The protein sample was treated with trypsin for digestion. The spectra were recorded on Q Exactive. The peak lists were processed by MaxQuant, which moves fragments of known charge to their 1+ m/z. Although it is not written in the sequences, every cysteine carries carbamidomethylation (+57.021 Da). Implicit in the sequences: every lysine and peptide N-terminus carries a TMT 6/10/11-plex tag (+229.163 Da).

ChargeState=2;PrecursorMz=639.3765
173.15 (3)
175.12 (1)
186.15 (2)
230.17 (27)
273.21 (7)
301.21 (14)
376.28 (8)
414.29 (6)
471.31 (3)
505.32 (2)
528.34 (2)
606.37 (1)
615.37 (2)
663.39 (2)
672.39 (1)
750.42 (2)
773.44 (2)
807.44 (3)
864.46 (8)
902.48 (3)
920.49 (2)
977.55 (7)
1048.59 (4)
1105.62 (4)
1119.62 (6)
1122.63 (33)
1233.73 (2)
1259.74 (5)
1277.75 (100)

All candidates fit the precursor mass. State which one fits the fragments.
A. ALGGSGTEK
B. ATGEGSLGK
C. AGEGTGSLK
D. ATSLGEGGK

ALGGSGTEK, listed as A.

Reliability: almost certain
Annotation:
1277.75,precursor
230.17,tag ion
301.21,b1
864.46,y7
376.28,y1
977.55,y8
273.21,a1
414.29,b2
902.48,b8
807.44,y6
471.31,b3
663.39,y4
615.37,b5
750.42,y5
505.32,y2
528.34,b4
773.44,b7
672.39,b6
606.37,y3